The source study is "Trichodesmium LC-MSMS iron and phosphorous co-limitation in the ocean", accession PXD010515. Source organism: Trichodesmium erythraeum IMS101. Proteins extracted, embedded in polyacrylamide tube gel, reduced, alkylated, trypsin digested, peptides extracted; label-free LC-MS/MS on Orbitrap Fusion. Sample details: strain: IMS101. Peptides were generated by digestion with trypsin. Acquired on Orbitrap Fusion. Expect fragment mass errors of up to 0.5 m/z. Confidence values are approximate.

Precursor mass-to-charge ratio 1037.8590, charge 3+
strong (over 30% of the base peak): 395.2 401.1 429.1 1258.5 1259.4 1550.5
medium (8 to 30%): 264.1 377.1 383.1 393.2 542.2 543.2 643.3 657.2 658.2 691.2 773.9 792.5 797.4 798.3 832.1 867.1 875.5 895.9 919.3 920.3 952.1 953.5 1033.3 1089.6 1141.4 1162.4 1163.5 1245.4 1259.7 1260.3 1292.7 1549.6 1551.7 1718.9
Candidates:
- (pyro)-QFGILTTAHPLLSSLPGHPEIFDFDYGR, 90%
Theoretical neutral mass: 3110.5502 Da; From protein: Taurine dioxygenase (Tery_3110, Q10ZT1); Position in protein: 79-106; Measured neutral mass: 3110.555 Da
What each peak is: 395.2 (y3); 657.2 (y5); 919.3 (y7); 1258.5 (y10); 1549.6 (y13); 832.1 (y14(2+)); 875.5 (y15(2+)); 429.1 (b4); 542.2 (b5); 643.3 (b6); 1162.4 (b11); 377.1 (y3-H2O); 797.4 (b8-H2O); 1292.7 (b24-H2O(2+)); 401.1 (a4); 543.2 (b5 13C); 920.3 (y7 13C); 1163.5 (b11 13C); 1259.4 (y10 13C)